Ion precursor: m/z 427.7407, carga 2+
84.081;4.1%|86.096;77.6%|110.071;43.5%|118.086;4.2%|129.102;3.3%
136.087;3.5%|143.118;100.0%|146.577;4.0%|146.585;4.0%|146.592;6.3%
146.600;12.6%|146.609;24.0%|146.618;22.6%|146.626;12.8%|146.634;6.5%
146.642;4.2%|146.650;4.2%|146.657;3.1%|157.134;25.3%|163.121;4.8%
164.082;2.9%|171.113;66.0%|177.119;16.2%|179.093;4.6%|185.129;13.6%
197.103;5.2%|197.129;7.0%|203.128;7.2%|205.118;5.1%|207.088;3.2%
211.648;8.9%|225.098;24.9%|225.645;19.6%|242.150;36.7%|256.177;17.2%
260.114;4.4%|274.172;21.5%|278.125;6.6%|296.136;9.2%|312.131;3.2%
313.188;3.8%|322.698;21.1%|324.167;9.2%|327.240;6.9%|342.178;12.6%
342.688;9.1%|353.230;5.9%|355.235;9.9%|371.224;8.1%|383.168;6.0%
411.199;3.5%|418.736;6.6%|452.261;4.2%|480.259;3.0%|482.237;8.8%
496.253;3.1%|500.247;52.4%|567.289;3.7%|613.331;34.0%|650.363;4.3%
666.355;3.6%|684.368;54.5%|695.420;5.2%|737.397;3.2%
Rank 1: GLAIASHSV, probability 0.99
Chemical formula: C37H63N11O12 | Protein match: Metal transporter CNNM1 (CNNM1, Q9NRU3) | Residues: 351-359 | Measured neutral mass: 853.467 Da | Order not fixed by the main ion series: G1-L2, A5-S6
Annotated peaks:
86.096	immonium L/I
110.071	immonium H
118.086	y(1)
143.118	a(2)
157.134	internal-LA-CO
171.113	b(2)
185.129	internal-LA
197.103	internal-SH-CO
205.118	y(2)
207.088	internal-SH-H2O
225.098	internal-SH
242.150	b(3)
278.125	internal-ASH-H2O
296.136	internal-ASH
312.131	internal-SHS
324.167	y(3)-H2O
327.240	a(4)
342.178	y(3)
342.688	y(7)^2
355.235	b(4)
383.168	internal-ASHS
411.199	y(4)-H2O
418.736	prec-H2O^2
482.237	y(5)-H2O
500.247	y(5)
613.331	y(6)
650.363	b(7)
666.355	y(7)-H2O
684.368	y(7)
737.397	b(8)

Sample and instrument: Species of origin: Homo sapiens. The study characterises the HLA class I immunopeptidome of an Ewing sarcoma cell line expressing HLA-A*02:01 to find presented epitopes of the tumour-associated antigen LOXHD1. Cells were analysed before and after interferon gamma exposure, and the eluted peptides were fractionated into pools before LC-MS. Sample details: run type: fraction series; strain: SK-N-MC expressing HLA-A*02:01; material: cells; health: Ewing sarcoma; treatment: interferon gamma; dose: 100 IU/mL; time: 24 h; extract: HLA class I peptides (bb7.2 immunoprecipitation); fraction: 5. These peptides were analyzed without prior protease digestion. Instrument: Orbitrap Fusion; fragmentation: HCD.